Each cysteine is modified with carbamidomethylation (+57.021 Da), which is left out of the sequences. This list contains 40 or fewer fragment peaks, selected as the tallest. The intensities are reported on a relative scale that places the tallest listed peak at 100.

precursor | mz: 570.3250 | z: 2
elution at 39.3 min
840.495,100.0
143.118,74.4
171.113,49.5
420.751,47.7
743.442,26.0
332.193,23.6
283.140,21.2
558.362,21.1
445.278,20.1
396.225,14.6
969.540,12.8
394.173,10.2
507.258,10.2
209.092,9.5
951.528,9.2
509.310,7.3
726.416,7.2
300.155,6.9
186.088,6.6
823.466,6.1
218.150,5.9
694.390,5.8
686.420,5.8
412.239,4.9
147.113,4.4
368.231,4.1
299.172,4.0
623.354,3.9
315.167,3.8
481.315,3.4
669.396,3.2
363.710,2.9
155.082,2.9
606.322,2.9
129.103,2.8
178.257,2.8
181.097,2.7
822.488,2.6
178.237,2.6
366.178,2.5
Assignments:
147.113  y1+ +K
218.150  y2+ +A
332.193  y3+ +N
445.278  y4+ +I
558.362  y5+ +L
686.420  y6+ +Q
743.442  y7+ +G
840.495  y8+ +P
420.751  y8++
969.540  y9+ +E
171.113  b2+ +AV
300.155  b3+ +E
129.103  y1-H2O+
315.167  y3-NH3+
669.396  y6-NH3+
726.416  y7-NH3+
363.710  y7-NH3++
823.466  y8-NH3+
412.239  y8-NH3++
951.528  y9-H2O+
143.118  a2+
155.082  PG internal
186.088  GQ internal
283.140  PGQ internal
299.172  GQL internal
396.225  PGQL internal
509.310  PGQLI internal
623.354  PGQLIN internal
Hits:
1. AVEPGQLINAK 99%
Modified residues: none
Calculated mass: 1138.6346 Da
Mass error: +0.7 ppm
Explained intensity: 89%
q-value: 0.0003
Observed mass: 1138.635 Da
Residues the ladder does not order: A1-V2

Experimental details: organism=Moorella thermoacetica ATCC 39073. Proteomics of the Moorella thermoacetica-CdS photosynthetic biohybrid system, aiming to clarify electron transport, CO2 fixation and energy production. The sample: strain: ATCC 39073. Proteins were subjected to digestion with trypsin. Which instrument and fragmentation? Orbitrap Fusion Lumos and HCD.